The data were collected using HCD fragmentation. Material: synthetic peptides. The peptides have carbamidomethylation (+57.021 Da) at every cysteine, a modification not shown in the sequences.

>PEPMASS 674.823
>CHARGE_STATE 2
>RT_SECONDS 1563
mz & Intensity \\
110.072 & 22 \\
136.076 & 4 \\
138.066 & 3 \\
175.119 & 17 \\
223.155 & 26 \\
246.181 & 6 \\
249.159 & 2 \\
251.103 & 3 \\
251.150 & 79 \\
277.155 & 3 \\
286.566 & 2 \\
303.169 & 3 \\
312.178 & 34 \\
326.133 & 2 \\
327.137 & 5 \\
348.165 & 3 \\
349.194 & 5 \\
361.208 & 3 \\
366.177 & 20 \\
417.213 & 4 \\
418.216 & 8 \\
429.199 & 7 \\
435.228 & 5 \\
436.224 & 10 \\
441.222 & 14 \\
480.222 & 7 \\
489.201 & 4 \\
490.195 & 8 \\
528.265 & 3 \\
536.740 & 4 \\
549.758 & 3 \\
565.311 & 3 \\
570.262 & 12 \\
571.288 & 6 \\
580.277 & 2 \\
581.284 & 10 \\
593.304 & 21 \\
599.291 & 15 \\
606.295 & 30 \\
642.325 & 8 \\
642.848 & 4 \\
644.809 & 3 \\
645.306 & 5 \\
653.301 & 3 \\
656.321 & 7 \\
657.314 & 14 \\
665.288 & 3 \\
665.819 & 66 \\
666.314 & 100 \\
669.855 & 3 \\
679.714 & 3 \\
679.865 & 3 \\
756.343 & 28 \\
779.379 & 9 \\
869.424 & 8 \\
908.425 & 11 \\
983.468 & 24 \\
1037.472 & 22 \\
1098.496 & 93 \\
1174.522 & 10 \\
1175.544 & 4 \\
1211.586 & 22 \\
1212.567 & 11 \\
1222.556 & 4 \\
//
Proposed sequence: HLDNLWEEHR 0.99
Modified residues: none | Chemical formula: C59H85N19O18 | Calculated monoisotopic mass: 1347.6320 Da | Share of listed intensity explained: 77% | Backbone bonds with an ion: 9 of 9 | Observed mass: 1347.631 Da | Residues the ladder does not order: none
Ion assignments: 666.314 (prec-NH3^2) | 1098.496 (y8) | 251.150 (b2) | 665.819 (prec-H2O^2) | 312.178 (y2) | 606.295 (y9^2) | 756.343 (y5) | 223.155 (a2) | 983.468 (y7) | 110.072 (immonium H) | 1211.586 (y9) | 1037.472 (b8) | 593.304 (b5) | 366.177 (b3) | 175.119 (y1) | 441.222 (y3) | 570.262 (y4) | 908.425 (b7) | 1174.522 (b9) | 779.379 (b6) | 869.424 (y6) | 480.222 (b4) | 565.311 (a5) | 348.165 (b3-H2O) | 549.758 (y8^2)